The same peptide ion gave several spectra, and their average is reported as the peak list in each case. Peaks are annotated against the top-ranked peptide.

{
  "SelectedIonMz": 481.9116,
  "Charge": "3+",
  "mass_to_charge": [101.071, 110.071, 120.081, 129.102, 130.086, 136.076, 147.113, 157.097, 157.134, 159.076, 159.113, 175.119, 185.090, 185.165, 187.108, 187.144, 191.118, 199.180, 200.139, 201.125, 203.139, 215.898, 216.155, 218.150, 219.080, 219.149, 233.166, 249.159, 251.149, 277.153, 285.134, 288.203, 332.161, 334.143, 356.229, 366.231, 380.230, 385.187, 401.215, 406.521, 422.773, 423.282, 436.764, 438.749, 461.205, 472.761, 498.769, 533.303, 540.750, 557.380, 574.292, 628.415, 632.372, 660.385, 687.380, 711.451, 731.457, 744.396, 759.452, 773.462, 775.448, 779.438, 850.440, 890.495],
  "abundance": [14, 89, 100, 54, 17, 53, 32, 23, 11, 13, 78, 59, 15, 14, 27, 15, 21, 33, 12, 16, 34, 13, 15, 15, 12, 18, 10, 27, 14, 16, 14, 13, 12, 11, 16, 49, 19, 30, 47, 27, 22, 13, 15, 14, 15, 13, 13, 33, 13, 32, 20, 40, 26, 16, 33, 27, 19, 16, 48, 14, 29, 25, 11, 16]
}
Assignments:
mz,ion
175.119,y1
401.215,y3
540.750,y8^2+
406.521,y9^3+
199.180,a2
110.071,immonium H
120.081,immonium F
Top candidate: LLHFFM[Oxidation]THPER (90%)
Modified residues: oxidation on M6 | Formula: C67H98N18O16S | Cleavages seen: 4 of 10 | Protein: Phosphate regulon transcriptional regulatory protein PhoB (phoB, P0AFJ5) | Species: Escherichia coli | Order not shown by the fragments: F4-H8, P9-E10

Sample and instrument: Material from Escherichia coli was analysed. Fragmentation = HCD.